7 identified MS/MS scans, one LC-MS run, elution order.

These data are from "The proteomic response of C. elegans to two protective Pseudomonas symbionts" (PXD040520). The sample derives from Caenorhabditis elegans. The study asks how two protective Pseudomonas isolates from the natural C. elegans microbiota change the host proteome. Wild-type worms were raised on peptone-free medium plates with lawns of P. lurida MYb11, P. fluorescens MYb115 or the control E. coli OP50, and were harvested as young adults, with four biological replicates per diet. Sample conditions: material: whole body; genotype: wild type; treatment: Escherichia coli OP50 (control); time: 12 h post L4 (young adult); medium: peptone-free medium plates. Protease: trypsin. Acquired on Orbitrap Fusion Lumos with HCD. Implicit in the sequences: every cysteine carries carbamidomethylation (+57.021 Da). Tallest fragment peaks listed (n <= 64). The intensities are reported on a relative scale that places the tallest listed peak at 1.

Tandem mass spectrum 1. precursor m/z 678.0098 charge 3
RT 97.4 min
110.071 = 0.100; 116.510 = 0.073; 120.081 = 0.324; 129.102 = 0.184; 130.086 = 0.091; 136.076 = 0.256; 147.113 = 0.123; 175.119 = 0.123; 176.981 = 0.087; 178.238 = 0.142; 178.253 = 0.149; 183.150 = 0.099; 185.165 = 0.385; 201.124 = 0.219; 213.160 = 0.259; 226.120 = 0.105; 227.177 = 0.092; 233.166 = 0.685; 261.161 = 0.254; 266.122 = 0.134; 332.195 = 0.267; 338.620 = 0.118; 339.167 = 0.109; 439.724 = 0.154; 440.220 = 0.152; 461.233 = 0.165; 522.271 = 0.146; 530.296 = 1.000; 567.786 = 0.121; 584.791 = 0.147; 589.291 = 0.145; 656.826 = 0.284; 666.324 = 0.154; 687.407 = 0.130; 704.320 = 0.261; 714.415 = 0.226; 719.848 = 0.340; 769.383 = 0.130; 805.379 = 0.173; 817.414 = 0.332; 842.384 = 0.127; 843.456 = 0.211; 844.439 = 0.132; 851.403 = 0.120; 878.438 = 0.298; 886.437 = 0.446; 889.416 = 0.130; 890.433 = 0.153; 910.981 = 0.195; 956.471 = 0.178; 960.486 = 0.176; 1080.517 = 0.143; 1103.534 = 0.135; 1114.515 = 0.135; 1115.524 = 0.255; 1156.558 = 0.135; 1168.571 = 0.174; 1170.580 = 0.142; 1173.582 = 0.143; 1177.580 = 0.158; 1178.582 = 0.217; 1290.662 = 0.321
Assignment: LFAYVHQQDILNEEGQK
Probability correct: 0.99
Could also be: none
Precursor mass error: +0.7 ppm; Explained intensity: 34%; Cleavages seen: 9 of 16; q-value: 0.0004; Precursor neutral mass: 2031.008 Da
Assigned peaks:
110.071 = 0.100 imm H; 116.510 = 0.073 ?; 120.081 = 0.324 imm F; 129.102 = 0.184 y1-H2O; 130.086 = 0.091 y1-NH3; 136.076 = 0.256 imm Y; 147.113 = 0.123 y1; 175.119 = 0.123 ?; 176.981 = 0.087 ?; 178.238 = 0.142 ?; 178.253 = 0.149 ?; 183.150 = 0.099 ?; 185.165 = 0.385 ?; 201.124 = 0.219 ?; 213.160 = 0.259 ?; 226.120 = 0.105 ?; 227.177 = 0.092 ?; 233.166 = 0.685 a2; 261.161 = 0.254 b2; 266.122 = 0.134 ?; 332.195 = 0.267 b3; 338.620 = 0.118 ?; 339.167 = 0.109 ?; 439.724 = 0.154 ?; 440.220 = 0.152 ?; 461.233 = 0.165 y4; 522.271 = 0.146 ?; 530.296 = 1.000 ?; 567.786 = 0.121 ?; 584.791 = 0.147 ?; 589.291 = 0.145 ?; 656.826 = 0.284 ?; 666.324 = 0.154 ?; 687.407 = 0.130 ?; 704.320 = 0.261 y6; 714.415 = 0.226 ?; 719.848 = 0.340 y12²⁺; 769.383 = 0.130 y13²⁺; 805.379 = 0.173 ?; 817.414 = 0.332 y7; 842.384 = 0.127 ?; 843.456 = 0.211 ?; 844.439 = 0.132 ?; 851.403 = 0.120 ?; 878.438 = 0.298 ?; 886.437 = 0.446 y15²⁺; 889.416 = 0.130 ?; 890.433 = 0.153 ?; 910.981 = 0.195 ?; 956.471 = 0.178 ?; 960.486 = 0.176 ?; 1080.517 = 0.143 ?; 1103.534 = 0.135 ?; 1114.515 = 0.135 ?; 1115.524 = 0.255 ?; 1156.558 = 0.135 y10-NH3; 1168.571 = 0.174 ?; 1170.580 = 0.142 ?; 1173.582 = 0.143 y10; 1177.580 = 0.158 ?; 1178.582 = 0.217 ?; 1290.662 = 0.321 ?

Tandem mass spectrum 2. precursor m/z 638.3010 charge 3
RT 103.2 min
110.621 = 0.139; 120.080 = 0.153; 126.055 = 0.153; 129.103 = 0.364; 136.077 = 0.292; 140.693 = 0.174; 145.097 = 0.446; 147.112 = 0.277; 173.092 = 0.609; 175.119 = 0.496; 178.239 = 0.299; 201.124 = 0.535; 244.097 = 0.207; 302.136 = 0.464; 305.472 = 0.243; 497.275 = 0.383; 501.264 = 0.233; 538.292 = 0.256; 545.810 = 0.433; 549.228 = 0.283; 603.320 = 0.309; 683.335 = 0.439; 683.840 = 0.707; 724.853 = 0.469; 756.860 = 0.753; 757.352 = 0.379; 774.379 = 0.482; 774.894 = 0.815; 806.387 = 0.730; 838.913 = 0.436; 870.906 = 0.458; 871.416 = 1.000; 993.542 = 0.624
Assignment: TAEVM(ox)CDILAFEADRR
Probability correct: 0.90
Could also be: none
Precursor mass error: -0.4 ppm; Explained intensity: 49%; Cleavages seen: 7 of 15; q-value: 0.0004; Precursor neutral mass: 1911.881 Da
Assigned peaks:
110.621 = 0.139 ?; 120.080 = 0.153 imm F; 126.055 = 0.153 ?; 129.103 = 0.364 ?; 136.077 = 0.292 ?; 140.693 = 0.174 ?; 145.097 = 0.446 a2; 147.112 = 0.277 ?; 173.092 = 0.609 b2; 175.119 = 0.496 y1; 178.239 = 0.299 ?; 201.124 = 0.535 ?; 244.097 = 0.207 ?; 302.136 = 0.464 b3; 305.472 = 0.243 ?; 497.275 = 0.383 ?; 501.264 = 0.233 ?; 538.292 = 0.256 ?; 545.810 = 0.433 y9²⁺; 549.228 = 0.283 ?; 603.320 = 0.309 y10²⁺; 683.335 = 0.439 y11²⁺; 683.840 = 0.707 y11²⁺ 13C; 724.853 = 0.469 y12-CH4SO²⁺; 756.860 = 0.753 y12²⁺; 757.352 = 0.379 ?; 774.379 = 0.482 ?; 774.894 = 0.815 ?; 806.387 = 0.730 y13²⁺; 838.913 = 0.436 y14-CH4SO²⁺; 870.906 = 0.458 y14²⁺; 871.416 = 1.000 ?; 993.542 = 0.624 ?

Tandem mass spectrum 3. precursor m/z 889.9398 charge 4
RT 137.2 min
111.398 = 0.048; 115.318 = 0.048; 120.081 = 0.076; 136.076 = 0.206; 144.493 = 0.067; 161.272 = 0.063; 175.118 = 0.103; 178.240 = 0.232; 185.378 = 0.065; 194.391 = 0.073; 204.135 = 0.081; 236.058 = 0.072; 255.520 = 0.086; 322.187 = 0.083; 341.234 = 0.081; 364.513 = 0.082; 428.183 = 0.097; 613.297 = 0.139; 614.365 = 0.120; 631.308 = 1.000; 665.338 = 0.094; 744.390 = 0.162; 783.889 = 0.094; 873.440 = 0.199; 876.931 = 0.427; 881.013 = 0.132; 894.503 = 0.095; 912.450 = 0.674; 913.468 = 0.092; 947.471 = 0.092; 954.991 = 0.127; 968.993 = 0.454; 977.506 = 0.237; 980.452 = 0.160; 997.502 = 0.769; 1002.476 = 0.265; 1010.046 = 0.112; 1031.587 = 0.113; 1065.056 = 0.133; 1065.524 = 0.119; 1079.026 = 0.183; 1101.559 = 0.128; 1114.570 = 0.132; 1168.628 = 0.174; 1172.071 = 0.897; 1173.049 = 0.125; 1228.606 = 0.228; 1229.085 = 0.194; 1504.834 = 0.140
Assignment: ILGCRPVASVDHFNADALGYADLVEEIPTGGDGK
Probability correct: 0.90
Could also be: none
Precursor mass error: -0.1 ppm; Explained intensity: 67%; Cleavages seen: 15 of 33; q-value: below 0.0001; Precursor neutral mass: 3555.730 Da
Assigned peaks:
111.398 = 0.048 ?; 115.318 = 0.048 ?; 120.081 = 0.076 imm F; 136.076 = 0.206 imm Y; 144.493 = 0.067 ?; 161.272 = 0.063 ?; 175.118 = 0.103 ?; 178.240 = 0.232 ?; 185.378 = 0.065 ?; 194.391 = 0.073 ?; 204.135 = 0.081 y2; 236.058 = 0.072 ?; 255.520 = 0.086 ?; 322.187 = 0.083 ?; 341.234 = 0.081 ?; 364.513 = 0.082 ?; 428.183 = 0.097 ?; 613.297 = 0.139 y7-H2O; 614.365 = 0.120 ?; 631.308 = 1.000 y7; 665.338 = 0.094 y13²⁺; 744.390 = 0.162 y8; 783.889 = 0.094 b14²⁺; 873.440 = 0.199 y9; 876.931 = 0.427 b16²⁺; 881.013 = 0.132 ?; 894.503 = 0.095 ?; 912.450 = 0.674 b17²⁺; 913.468 = 0.092 ?; 947.471 = 0.092 ?; 954.991 = 0.127 ?; 968.993 = 0.454 b18²⁺; 977.506 = 0.237 ?; 980.452 = 0.160 ?; 997.502 = 0.769 b19²⁺; 1002.476 = 0.265 y10; 1010.046 = 0.112 ?; 1031.587 = 0.113 ?; 1065.056 = 0.133 ?; 1065.524 = 0.119 ?; 1079.026 = 0.183 b20²⁺; 1101.559 = 0.128 y11; 1114.570 = 0.132 b21²⁺; 1168.628 = 0.174 b11; 1172.071 = 0.897 b22²⁺; 1173.049 = 0.125 ?; 1228.606 = 0.228 b23²⁺; 1229.085 = 0.194 ?; 1504.834 = 0.140 ?

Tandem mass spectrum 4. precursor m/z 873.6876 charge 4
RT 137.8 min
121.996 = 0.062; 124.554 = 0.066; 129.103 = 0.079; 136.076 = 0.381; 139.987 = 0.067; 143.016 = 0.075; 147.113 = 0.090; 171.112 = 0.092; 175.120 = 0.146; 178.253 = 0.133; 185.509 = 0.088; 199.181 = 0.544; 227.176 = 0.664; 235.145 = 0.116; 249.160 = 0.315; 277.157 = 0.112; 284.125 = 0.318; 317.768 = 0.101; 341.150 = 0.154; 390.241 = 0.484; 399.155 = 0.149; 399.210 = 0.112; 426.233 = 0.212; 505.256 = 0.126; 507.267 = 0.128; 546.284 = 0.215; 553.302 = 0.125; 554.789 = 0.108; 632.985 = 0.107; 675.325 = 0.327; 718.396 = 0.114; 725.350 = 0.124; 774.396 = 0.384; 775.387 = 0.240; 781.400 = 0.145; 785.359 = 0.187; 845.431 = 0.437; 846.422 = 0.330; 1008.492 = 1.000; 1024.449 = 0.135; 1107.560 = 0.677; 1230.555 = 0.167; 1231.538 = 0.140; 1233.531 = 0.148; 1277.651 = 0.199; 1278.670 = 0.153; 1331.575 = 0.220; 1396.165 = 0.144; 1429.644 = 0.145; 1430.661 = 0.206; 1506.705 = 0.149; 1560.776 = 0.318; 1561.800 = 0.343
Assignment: LLYLGAASGTTVSHCSDVVGPEGIVYAVEFSHR
Probability correct: 0.90
Could also be: none
Precursor mass error: +0.6 ppm; Explained intensity: 58%; Cleavages seen: 12 of 32; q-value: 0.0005; Precursor neutral mass: 3490.721 Da
Assigned peaks:
121.996 = 0.062 ?; 124.554 = 0.066 ?; 129.103 = 0.079 ?; 136.076 = 0.381 imm Y; 139.987 = 0.067 ?; 143.016 = 0.075 ?; 147.113 = 0.090 ?; 171.112 = 0.092 LG internal; 175.120 = 0.146 y1; 178.253 = 0.133 ?; 185.509 = 0.088 ?; 199.181 = 0.544 a2; 227.176 = 0.664 b2; 235.145 = 0.116 ?; 249.160 = 0.315 LY-CO internal; 277.157 = 0.112 LY internal; 284.125 = 0.318 GPE internal; 317.768 = 0.101 ?; 341.150 = 0.154 GPEG internal; 390.241 = 0.484 b3; 399.155 = 0.149 ?; 399.210 = 0.112 y3; 426.233 = 0.212 ?; 505.256 = 0.126 ?; 507.267 = 0.128 ?; 546.284 = 0.215 y4; 553.302 = 0.125 ?; 554.789 = 0.108 ?; 632.985 = 0.107 ?; 675.325 = 0.327 y5; 718.396 = 0.114 ?; 725.350 = 0.124 ?; 774.396 = 0.384 y6; 775.387 = 0.240 ?; 781.400 = 0.145 ?; 785.359 = 0.187 ?; 845.431 = 0.437 y7; 846.422 = 0.330 ?; 1008.492 = 1.000 y8; 1024.449 = 0.135 ?; 1107.560 = 0.677 y9; 1230.555 = 0.167 ?; 1231.538 = 0.140 ?; 1233.531 = 0.148 ?; 1277.651 = 0.199 y11; 1278.670 = 0.153 ?; 1331.575 = 0.220 ?; 1396.165 = 0.144 ?; 1429.644 = 0.145 ?; 1430.661 = 0.206 ?; 1506.705 = 0.149 ?; 1560.776 = 0.318 y14; 1561.800 = 0.343 ?

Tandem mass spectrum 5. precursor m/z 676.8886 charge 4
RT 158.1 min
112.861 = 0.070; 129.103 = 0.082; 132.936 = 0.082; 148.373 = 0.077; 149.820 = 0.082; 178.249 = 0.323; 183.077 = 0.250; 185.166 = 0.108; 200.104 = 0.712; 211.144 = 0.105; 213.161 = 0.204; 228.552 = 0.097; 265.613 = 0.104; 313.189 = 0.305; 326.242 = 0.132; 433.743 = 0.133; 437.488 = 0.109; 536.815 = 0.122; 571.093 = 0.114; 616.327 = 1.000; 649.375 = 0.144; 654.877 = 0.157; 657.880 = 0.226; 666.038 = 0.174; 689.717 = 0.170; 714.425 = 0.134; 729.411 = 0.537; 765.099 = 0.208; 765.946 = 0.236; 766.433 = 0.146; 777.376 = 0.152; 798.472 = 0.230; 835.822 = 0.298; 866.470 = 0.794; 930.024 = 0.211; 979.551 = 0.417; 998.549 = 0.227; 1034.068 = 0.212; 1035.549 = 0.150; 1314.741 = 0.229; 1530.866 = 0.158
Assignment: AQLVLIAHDVNPLEIVLHLPALCR
Probability correct: 0.90
Could also be: none
Precursor mass error: -0.2 ppm; Explained intensity: 69%; Cleavages seen: 11 of 23; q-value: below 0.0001; Precursor neutral mass: 2703.525 Da
Assigned peaks:
112.861 = 0.070 ?; 129.103 = 0.082 ?; 132.936 = 0.082 ?; 148.373 = 0.077 ?; 149.820 = 0.082 ?; 178.249 = 0.323 ?; 183.077 = 0.250 b2-NH3; 185.166 = 0.108 LV-CO internal; 200.104 = 0.712 b2; 211.144 = 0.105 PL internal; 213.161 = 0.204 LV internal; 228.552 = 0.097 ?; 265.613 = 0.104 ?; 313.189 = 0.305 b3; 326.242 = 0.132 ?; 433.743 = 0.133 y7²⁺; 437.488 = 0.109 ?; 536.815 = 0.122 ?; 571.093 = 0.114 ?; 616.327 = 1.000 y5; 649.375 = 0.144 ?; 654.877 = 0.157 ?; 657.880 = 0.226 ?; 666.038 = 0.174 y17³⁺; 689.717 = 0.170 y18³⁺; 714.425 = 0.134 ?; 729.411 = 0.537 y6; 765.099 = 0.208 y20³⁺; 765.946 = 0.236 y13²⁺; 766.433 = 0.146 ?; 777.376 = 0.152 ?; 798.472 = 0.230 ?; 835.822 = 0.298 y22³⁺; 866.470 = 0.794 y7; 930.024 = 0.211 y16²⁺; 979.551 = 0.417 y8; 998.549 = 0.227 y17²⁺; 1034.068 = 0.212 y18²⁺; 1035.549 = 0.150 ?; 1314.741 = 0.229 ?; 1530.866 = 0.158 y13

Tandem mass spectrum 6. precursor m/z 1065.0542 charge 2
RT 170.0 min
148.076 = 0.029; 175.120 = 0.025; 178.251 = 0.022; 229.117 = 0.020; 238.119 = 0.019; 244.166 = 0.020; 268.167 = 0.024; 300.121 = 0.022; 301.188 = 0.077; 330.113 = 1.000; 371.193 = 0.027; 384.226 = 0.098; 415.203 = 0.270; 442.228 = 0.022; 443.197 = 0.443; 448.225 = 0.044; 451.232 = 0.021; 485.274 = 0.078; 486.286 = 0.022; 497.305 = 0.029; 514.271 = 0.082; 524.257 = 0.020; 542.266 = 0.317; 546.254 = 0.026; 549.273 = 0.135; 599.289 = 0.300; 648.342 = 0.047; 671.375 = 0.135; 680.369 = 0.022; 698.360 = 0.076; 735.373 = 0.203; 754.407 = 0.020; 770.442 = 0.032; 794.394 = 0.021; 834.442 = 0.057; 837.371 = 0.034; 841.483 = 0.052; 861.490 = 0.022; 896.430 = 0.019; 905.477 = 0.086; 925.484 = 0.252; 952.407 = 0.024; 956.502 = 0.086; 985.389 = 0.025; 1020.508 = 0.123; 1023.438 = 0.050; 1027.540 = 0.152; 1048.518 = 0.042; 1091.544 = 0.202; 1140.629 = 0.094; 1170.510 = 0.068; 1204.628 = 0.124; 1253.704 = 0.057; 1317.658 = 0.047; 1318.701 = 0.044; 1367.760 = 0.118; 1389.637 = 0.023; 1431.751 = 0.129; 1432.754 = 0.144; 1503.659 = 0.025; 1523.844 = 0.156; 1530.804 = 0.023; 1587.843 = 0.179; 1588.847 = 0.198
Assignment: (pyro)-QAM(ox)LVGVNLLADAVSVTM(ox)GPK
Probability correct: 0.99
Could also be: none
Precursor mass error: +1.4 ppm; Explained intensity: 87%; Cleavages seen: 16 of 20; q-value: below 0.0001; Precursor neutral mass: 2128.094 Da
Assigned peaks:
148.076 = 0.029 ?; 175.120 = 0.025 ?; 178.251 = 0.022 ?; 229.117 = 0.020 ?; 238.119 = 0.019 ?; 244.166 = 0.020 y2; 268.167 = 0.024 ?; 300.121 = 0.022 ?; 301.188 = 0.077 y3; 330.113 = 1.000 b3; 371.193 = 0.027 LADA internal; 384.226 = 0.098 y4-CH4SO; 415.203 = 0.270 a4; 442.228 = 0.022 ?; 443.197 = 0.443 b4; 448.225 = 0.044 y4; 451.232 = 0.021 ?; 485.274 = 0.078 y5-CH4SO; 486.286 = 0.022 ?; 497.305 = 0.029 ?; 514.271 = 0.082 a5; 524.257 = 0.020 b5-H2O; 542.266 = 0.317 b5; 546.254 = 0.026 ?; 549.273 = 0.135 y5; 599.289 = 0.300 b6; 648.342 = 0.047 y6; 671.375 = 0.135 y7-CH4SO; 680.369 = 0.022 ?; 698.360 = 0.076 b7; 735.373 = 0.203 y7; 754.407 = 0.020 ?; 770.442 = 0.032 y8-CH4SO; 794.394 = 0.021 b8-H2O; 834.442 = 0.057 y8; 837.371 = 0.034 ?; 841.483 = 0.052 y9-CH4SO; 861.490 = 0.022 b9-CH4SO; 896.430 = 0.019 ?; 905.477 = 0.086 y9; 925.484 = 0.252 b9; 952.407 = 0.024 ?; 956.502 = 0.086 y10-CH4SO; 985.389 = 0.025 ?; 1020.508 = 0.123 y10; 1023.438 = 0.050 ?; 1027.540 = 0.152 y11-CH4SO; 1048.518 = 0.042 ?; 1091.544 = 0.202 y11; 1140.629 = 0.094 y12-CH4SO; 1170.510 = 0.068 ?; 1204.628 = 0.124 y12; 1253.704 = 0.057 ?; 1317.658 = 0.047 ?; 1318.701 = 0.044 ?; 1367.760 = 0.118 y14-CH4SO; 1389.637 = 0.023 ?; 1431.751 = 0.129 y14; 1432.754 = 0.144 y14 13C; 1503.659 = 0.025 ?; 1523.844 = 0.156 y16-CH4SO; 1530.804 = 0.023 ?; 1587.843 = 0.179 y16; 1588.847 = 0.198 y16 13C

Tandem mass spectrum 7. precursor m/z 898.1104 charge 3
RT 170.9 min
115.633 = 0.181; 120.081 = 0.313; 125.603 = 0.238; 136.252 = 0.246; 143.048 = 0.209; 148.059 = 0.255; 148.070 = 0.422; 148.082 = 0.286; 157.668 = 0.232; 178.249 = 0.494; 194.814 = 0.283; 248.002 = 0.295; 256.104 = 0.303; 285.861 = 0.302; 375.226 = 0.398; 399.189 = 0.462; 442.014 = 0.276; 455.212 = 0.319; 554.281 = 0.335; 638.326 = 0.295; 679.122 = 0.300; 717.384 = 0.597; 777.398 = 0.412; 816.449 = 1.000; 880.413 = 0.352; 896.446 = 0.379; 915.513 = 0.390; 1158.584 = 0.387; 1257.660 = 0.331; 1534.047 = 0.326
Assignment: DEPAETPAAPVEEVVENVVENVVEK
Probability correct: 0.90
Could also be: none
Precursor mass error: -1.2 ppm; Explained intensity: 40%; Cleavages seen: 6 of 24; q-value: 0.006; Precursor neutral mass: 2691.309 Da
Assigned peaks:
115.633 = 0.181 ?; 120.081 = 0.313 ?; 125.603 = 0.238 ?; 136.252 = 0.246 ?; 143.048 = 0.209 ?; 148.059 = 0.255 ?; 148.070 = 0.422 ?; 148.082 = 0.286 ?; 157.668 = 0.232 ?; 178.249 = 0.494 ?; 194.814 = 0.283 ?; 248.002 = 0.295 ?; 256.104 = 0.303 ?; 285.861 = 0.302 ?; 375.226 = 0.398 y3; 399.189 = 0.462 PAET internal; 442.014 = 0.276 ?; 455.212 = 0.319 PVEE internal; 554.281 = 0.335 PVEEV internal; 638.326 = 0.295 ?; 679.122 = 0.300 ?; 717.384 = 0.597 y6; 777.398 = 0.412 ?; 816.449 = 1.000 y7; 880.413 = 0.352 ?; 896.446 = 0.379 ?; 915.513 = 0.390 y8; 1158.584 = 0.387 y10; 1257.660 = 0.331 y11; 1534.047 = 0.326 ?